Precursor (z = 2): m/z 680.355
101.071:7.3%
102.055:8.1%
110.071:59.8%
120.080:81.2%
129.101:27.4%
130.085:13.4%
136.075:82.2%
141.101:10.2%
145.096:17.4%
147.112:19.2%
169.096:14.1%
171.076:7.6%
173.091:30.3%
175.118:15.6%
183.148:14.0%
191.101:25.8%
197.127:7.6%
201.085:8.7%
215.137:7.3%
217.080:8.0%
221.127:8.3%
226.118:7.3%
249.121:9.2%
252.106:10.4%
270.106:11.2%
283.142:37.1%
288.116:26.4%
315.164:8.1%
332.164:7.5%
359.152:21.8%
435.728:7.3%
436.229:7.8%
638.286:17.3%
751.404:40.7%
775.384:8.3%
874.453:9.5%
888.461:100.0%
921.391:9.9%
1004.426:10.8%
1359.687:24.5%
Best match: ATDAIHSYLVNR 0.99
Chemical formula: C59H94N18O19; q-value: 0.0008; Measured neutral mass: 1358.695 Da; Residues whose order the peaks leave open: A1-T2, S7-N11
Ion assignments:
175.118,y1 +R
751.404,y6
888.461,y7 +H
173.091,b2 +AT
288.116,b3 +D
359.152,b4 +A
435.728,y7-H2O^2
270.106,b3-H2O
145.096,a2
1359.687,prec
217.080,internal TD
110.071,imm(H)
136.075,imm(Y)
436.229,y7-H2O^2 isotope

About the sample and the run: Digestion protease: trypsin. The mass spectrometer was Q Exactive. These are deconvoluted peaks, so an ion of higher charge, the precursor included, can appear at its 1+ m/z.